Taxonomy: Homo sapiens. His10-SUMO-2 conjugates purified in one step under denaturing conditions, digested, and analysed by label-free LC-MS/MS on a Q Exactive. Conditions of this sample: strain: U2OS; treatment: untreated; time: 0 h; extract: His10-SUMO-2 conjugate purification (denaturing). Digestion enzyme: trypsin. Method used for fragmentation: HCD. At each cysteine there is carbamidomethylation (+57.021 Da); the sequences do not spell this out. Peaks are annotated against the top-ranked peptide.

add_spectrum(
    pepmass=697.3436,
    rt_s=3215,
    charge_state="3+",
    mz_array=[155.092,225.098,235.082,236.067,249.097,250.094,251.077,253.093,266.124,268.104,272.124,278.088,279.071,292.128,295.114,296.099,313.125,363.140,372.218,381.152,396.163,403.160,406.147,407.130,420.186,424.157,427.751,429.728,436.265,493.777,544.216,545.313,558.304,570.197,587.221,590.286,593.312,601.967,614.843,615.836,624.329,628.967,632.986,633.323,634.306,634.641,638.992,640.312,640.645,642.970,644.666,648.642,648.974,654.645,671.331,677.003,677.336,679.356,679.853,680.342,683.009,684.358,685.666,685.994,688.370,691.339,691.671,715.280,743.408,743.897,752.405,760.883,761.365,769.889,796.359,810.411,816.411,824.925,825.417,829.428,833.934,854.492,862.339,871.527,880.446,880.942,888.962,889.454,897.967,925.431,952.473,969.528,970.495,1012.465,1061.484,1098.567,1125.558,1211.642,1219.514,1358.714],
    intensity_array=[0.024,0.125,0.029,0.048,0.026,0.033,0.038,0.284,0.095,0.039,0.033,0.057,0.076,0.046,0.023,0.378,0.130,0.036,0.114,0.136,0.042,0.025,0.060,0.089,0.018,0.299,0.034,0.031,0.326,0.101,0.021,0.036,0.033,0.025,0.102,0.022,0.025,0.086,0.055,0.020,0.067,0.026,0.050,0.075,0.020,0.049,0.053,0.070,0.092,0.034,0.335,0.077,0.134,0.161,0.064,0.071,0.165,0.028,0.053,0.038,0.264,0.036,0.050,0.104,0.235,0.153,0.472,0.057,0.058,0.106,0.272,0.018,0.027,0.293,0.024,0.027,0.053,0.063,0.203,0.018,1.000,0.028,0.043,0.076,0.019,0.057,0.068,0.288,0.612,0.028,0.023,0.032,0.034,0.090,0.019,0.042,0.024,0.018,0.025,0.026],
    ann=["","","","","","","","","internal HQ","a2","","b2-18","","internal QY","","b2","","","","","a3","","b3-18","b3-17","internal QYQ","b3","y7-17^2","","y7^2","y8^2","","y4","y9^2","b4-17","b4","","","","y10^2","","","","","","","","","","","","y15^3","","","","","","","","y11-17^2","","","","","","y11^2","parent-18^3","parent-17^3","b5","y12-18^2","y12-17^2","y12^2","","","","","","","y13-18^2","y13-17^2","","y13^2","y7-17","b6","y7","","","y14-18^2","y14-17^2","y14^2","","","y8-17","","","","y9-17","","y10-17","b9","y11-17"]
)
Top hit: (carb)-DHQYQFLEDAVRNQRK (confidence 0.99)
Formula: C89H136N30O29
Protein: Transcription intermediary factor 1-beta (TRIM28, Q13263)
Order taken from the database: A10-R12, N13-K16